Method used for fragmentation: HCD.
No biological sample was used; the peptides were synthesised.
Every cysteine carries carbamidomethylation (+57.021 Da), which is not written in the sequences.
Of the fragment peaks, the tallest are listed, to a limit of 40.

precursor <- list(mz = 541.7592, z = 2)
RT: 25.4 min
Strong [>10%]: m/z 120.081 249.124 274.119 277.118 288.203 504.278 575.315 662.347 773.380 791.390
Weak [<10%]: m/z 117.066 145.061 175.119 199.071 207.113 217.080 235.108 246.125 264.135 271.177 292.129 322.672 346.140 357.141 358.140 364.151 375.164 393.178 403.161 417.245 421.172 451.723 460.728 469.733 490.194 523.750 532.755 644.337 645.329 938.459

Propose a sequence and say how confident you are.
GSFESASELR [confident]

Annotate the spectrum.
- 117.07: a2
- 120.08: imm. F
- 145.06: b2
- 175.12: y1
- 199.07: internal ES-H2O
- 207.11: internal SF-CO
- 217.08: internal ES
- 235.11: internal SF
- 249.12: internal FE-CO
- 264.14: a3
- 271.18: y2-NH3
- 274.12: b3-H2O
- 277.12: internal FE
- 288.20: y2
- 292.13: b3
- 322.67: y6-H2O++
- 346.14: internal SFE-H2O
- 364.15: internal SFE
- 393.18: a4
- 403.16: b4-H2O
- 417.25: y3
- 421.17: b4
- 460.73: y8-H2O++
- 469.73: y8++
- 490.19: b5-H2O
- 504.28: y4
- 532.76: precursor-H2O++
- 575.32: y5
- 644.34: y6-H2O
- 662.35: y6
- 773.38: y7-H2O
- 791.39: y7
- 938.46: y8